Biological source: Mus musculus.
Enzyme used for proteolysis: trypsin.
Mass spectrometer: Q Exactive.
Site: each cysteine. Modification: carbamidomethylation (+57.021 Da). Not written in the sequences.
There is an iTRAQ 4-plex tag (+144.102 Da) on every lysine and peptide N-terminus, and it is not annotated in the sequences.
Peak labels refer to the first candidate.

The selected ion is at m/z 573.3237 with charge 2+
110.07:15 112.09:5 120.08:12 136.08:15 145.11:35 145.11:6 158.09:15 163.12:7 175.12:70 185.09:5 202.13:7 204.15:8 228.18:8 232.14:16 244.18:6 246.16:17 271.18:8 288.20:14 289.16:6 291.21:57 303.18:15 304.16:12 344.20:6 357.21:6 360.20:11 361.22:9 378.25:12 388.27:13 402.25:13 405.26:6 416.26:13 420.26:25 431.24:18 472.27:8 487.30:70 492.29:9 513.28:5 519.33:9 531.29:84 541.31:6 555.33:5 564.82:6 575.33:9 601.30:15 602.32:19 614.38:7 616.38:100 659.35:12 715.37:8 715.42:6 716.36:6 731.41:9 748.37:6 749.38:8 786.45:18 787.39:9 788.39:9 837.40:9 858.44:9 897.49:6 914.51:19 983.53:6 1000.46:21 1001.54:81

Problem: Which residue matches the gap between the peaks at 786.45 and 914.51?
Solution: Taking the difference yields 128.06, in agreement with glutamine (Q), residue mass 128.06.

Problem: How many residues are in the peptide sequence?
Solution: Length: 10 residues.

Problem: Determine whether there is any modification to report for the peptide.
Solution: Modifications to report: none.

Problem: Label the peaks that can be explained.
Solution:
mz,ion
175.12,y(1)
288.20,y(2)
487.30,y(5)
602.32,y(6)
715.42,y(7)
786.45,y(8)
914.51,y(9)
232.14,b(1)
360.20,b(2)
431.24,b(3)
659.35,b(5)
858.44,b(8)
158.09,y(1)-NH3
271.18,y(2)-NH3
897.49,y(9)-NH3
204.15,a(1)
112.09,imm. R-NH3
145.11,tag ion

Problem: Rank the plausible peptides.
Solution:
1. SQALDGAAIR, 0.99